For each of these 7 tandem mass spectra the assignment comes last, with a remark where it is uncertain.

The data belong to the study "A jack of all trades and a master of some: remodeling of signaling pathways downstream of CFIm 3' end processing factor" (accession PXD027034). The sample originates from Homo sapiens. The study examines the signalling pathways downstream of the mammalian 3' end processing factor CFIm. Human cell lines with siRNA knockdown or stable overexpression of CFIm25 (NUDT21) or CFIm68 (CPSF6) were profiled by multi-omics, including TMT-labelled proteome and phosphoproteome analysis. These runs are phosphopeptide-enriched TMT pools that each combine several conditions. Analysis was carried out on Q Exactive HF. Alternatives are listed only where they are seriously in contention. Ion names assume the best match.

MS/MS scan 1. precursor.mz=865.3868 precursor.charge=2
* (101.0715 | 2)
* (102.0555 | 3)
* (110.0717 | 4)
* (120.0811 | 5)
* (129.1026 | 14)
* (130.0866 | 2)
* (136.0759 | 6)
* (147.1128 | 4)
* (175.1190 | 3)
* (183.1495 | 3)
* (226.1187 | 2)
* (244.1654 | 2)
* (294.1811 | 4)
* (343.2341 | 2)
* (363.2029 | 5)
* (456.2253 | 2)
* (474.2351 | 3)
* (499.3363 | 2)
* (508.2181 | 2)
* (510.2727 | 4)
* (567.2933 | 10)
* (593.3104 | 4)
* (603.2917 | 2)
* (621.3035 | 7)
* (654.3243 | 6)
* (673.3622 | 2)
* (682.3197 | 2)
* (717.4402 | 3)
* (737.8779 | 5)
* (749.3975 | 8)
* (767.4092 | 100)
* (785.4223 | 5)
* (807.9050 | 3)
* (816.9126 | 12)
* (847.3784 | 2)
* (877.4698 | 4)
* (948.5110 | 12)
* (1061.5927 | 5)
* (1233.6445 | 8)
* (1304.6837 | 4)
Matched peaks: no ion series assigned
Suggested sequence: none found

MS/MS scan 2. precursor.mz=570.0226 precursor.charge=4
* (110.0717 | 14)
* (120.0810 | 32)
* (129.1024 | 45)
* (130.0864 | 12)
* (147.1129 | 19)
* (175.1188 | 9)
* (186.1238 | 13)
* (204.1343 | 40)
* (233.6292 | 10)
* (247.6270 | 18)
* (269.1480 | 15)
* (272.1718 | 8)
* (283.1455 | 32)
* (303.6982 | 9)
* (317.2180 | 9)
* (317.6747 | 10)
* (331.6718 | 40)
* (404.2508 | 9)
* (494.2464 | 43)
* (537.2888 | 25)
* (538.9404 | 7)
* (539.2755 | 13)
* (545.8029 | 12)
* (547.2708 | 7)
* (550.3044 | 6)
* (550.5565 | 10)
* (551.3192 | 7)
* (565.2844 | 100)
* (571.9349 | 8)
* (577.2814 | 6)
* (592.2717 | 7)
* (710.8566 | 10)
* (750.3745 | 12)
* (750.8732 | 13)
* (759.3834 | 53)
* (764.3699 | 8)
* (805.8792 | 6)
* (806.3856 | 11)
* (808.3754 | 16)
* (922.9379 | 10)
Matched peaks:
147.11  y1
204.13  y2
317.22  y3
404.25  y4
551.32  y5
808.38  y14 2+
494.25  b4
247.63  b4 2+
565.28  b5
283.15  b5 2+
331.67  b6 2+
759.38  b7
129.10  y1-H2O
130.09  y1-NH3
186.12  y2-H2O
710.86  y13-H3PO4 2+
547.27  b5-H2O
764.37  b14-H3PO4 2+
537.29  a5
110.07  Imm-H
120.08  Imm-F
Suggested sequence: HRAEAPPLEREDS[+79.9663]GTFSLGK [leaning] / HRAEAPPLEREDSGT[+79.9663]FSLGK [doubtful]
The fragments leave the site open.
Taxon: Homo sapiens

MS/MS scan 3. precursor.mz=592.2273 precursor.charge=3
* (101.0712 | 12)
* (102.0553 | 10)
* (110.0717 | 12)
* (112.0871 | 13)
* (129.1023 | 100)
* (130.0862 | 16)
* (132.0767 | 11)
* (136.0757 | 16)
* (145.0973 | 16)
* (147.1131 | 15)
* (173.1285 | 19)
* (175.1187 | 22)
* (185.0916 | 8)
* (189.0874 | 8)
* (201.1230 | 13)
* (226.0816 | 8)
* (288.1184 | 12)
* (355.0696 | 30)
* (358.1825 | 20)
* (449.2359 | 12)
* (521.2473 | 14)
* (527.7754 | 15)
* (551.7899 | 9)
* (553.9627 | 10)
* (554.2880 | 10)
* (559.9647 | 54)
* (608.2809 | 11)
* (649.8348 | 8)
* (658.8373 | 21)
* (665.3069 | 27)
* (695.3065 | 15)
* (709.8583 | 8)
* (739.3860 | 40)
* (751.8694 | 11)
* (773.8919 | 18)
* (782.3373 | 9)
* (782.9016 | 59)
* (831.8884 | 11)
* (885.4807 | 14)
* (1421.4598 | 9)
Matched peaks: no ion series assigned
Suggested sequence: no reliable match

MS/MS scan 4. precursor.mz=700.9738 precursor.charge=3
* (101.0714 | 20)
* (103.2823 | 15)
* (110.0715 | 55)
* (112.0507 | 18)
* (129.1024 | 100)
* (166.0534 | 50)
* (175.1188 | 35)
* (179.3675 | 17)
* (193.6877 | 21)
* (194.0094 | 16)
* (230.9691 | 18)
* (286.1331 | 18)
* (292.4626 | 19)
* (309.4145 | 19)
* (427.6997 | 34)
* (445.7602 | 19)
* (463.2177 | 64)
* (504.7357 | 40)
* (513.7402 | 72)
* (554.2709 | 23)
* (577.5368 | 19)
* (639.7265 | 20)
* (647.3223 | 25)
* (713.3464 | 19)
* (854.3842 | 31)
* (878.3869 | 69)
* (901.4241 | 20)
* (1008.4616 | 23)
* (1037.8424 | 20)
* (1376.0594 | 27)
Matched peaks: no ion series assigned
Suggested sequence: no reliable match

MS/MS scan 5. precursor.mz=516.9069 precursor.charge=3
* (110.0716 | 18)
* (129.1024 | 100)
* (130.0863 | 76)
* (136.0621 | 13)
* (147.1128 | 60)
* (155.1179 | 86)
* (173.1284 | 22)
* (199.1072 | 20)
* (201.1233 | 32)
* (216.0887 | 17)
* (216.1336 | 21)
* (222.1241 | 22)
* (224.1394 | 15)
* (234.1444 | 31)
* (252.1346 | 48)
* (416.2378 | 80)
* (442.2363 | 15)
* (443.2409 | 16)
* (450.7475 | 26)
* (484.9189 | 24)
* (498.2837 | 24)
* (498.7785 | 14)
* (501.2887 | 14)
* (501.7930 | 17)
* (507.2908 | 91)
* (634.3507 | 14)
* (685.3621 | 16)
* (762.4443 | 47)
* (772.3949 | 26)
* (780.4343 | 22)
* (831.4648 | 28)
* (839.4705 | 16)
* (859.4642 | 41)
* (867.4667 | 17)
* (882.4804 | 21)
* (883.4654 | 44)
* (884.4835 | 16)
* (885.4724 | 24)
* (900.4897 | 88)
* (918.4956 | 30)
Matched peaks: no ion series assigned
Suggested sequence: unknown

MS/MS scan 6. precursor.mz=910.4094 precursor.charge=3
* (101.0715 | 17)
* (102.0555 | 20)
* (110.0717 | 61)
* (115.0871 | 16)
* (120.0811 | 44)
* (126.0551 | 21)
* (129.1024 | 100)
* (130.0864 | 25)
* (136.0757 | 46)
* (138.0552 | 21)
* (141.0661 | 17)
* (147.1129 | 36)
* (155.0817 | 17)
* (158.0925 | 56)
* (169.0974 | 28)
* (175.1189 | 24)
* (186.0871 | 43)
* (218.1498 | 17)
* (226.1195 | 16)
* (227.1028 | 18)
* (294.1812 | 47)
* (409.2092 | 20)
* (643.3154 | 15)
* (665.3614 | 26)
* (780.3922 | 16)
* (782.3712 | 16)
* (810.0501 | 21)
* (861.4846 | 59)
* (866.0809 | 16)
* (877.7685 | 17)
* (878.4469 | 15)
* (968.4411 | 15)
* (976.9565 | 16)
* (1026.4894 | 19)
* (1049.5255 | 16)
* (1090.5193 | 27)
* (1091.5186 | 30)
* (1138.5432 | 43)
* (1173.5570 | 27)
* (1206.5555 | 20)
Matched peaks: no ion series assigned
Suggested sequence: no peptide assigned

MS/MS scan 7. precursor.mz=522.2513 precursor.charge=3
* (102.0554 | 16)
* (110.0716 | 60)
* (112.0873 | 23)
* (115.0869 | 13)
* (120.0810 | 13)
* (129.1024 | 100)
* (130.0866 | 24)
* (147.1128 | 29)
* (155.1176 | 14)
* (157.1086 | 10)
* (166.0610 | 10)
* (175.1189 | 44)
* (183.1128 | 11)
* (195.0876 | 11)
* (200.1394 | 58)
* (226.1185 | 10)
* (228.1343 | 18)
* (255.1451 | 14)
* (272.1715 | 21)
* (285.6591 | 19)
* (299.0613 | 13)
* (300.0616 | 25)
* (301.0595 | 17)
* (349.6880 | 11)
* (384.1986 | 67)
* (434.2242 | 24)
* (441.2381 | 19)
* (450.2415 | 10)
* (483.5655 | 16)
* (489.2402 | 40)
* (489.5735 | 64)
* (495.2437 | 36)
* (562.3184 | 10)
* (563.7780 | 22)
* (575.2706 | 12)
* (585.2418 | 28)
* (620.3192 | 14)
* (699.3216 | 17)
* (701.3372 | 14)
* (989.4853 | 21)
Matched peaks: no ion series assigned
Suggested sequence: no confident match